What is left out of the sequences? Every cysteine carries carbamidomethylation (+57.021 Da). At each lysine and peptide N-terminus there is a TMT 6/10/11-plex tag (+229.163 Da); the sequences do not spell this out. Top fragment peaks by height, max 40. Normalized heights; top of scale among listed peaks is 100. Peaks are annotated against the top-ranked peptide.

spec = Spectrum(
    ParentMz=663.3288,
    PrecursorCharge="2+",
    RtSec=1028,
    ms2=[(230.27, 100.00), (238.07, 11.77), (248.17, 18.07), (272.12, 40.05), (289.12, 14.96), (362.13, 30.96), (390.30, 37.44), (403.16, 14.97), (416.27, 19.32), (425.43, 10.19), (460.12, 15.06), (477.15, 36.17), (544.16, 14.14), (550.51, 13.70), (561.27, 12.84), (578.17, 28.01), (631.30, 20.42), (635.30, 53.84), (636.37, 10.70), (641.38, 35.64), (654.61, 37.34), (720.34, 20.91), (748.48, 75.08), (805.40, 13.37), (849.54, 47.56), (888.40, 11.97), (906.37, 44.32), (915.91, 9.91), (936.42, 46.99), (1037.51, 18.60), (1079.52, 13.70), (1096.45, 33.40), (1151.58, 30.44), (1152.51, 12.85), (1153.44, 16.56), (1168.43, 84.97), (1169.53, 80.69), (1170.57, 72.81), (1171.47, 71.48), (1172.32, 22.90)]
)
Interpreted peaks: y2 at 289.12, y7 at 748.48, y8++ at 425.43, y9 at 936.42, b1 at 390.30, b4 at 635.30, b7 at 906.37, b8 at 1037.51, b9 at 1151.58, y3-NH3 at 403.16, y8-H2O++ at 416.27, b7-H2O at 888.40, a1 at 362.13, a3 at 550.51, a5 at 720.34, y4 or b2 at 477.15, y5-NH3 or b3-NH3 at 561.27, b3 or y5 at 578.17, y8 or b6 at 849.54, precursor-H2O++ at 654.61, b4 iso1 at 636.37, b9 iso1 at 1152.51
Possible peptides:
1. CSTGITGMNR, confident
Modifications: only the fixed ones
Chemical formula: C49[13C]4H93N16[15N]O18S2
Calculated monoisotopic mass: 1324.6430 Da
Backbone bonds with an ion: 7 of 9
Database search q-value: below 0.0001
Neutral mass: 1324.643 Da
Order not fixed by the main ion series: I5-G7

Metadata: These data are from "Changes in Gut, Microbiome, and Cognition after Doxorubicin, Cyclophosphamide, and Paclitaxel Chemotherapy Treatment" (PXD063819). The sample under study is from Mus musculus. Mice were treated with chemotherapy (doxorubicin, cyclophosphamide and paclitaxel) to relate intestinal inflammation, gut microbiome changes and cognitive changes. Proteins were quantified in one TMT multiplex combining treated and control samples, split into basic-pH super-fractions. Proteolysis: trypsin. Measurements were performed with Orbitrap Eclipse as the instrument. MS2 resolution: low (0.5 m/z tolerance).